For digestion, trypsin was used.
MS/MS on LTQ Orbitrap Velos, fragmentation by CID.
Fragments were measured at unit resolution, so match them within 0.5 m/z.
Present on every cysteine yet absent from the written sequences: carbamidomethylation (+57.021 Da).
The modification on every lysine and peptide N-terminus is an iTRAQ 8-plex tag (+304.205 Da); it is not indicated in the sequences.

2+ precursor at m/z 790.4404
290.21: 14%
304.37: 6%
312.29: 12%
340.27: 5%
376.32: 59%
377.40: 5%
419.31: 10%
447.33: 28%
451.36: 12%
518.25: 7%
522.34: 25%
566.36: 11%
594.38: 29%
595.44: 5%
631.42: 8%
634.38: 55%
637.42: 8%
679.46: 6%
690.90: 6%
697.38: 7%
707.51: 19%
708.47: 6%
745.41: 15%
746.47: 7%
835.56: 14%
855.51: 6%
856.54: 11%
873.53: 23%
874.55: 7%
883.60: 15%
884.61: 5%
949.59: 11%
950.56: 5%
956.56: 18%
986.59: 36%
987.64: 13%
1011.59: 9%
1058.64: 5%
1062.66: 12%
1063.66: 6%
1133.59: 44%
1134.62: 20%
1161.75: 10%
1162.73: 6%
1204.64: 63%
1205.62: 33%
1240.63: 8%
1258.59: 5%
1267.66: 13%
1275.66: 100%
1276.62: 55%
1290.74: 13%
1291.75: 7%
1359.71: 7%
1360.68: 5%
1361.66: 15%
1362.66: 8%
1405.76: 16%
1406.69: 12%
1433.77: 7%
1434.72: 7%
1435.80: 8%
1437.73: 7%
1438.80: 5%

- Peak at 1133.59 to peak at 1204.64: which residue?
  gap=71.05; residue=alanine (A); residue mass=71.04

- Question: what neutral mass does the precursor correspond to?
  Mass (neutral) 1578.866 Da, computed as (m/z − 1.00728) × 2.

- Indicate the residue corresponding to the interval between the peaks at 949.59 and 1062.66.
  Spacing 113.07 -> leucine or isoleucine (L/I), residue mass 113.08.

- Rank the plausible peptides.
  AAFLQNLVEDR, confident, 99%

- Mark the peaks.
  290.21 is y2, 376.32 is b1, 377.40 is b1 13C, 419.31 is a2 or y3, 447.33 is b2, 518.25 is y4, 566.36 is a3, 594.38 is b3, 595.44 is b3 13C, 631.42 is y5, 679.46 is a4, 707.51 is b4, 708.47 is b4 13C, 745.41 is y6, 746.47 is y6 13C, 835.56 is b5, 855.51 is y7-18, 856.54 is y7-17, 873.53 is y7, 874.55 is y7 13C, 949.59 is b6, 950.56 is b6 13C, 986.59 is y8, 987.64 is y8 13C, 1062.66 is b7, 1063.66 is b7 13C, 1133.59 is y9, 1134.62 is y9 13C, 1161.75 is b8, 1162.73 is b8 13C, 1204.64 is y10, 1205.62 is y10 13C, 1290.74 is b9, 1291.75 is b9 13C, 1405.76 is b10, 1406.69 is b10 13C

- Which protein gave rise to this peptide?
  SEC24 homolog A, COPII coat complex component (Sec24a, D3ZZA8, Rattus norvegicus), residues 1059 to 1069.

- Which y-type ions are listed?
  y2, y4, y5, y6, y7, y8, y9 and y10.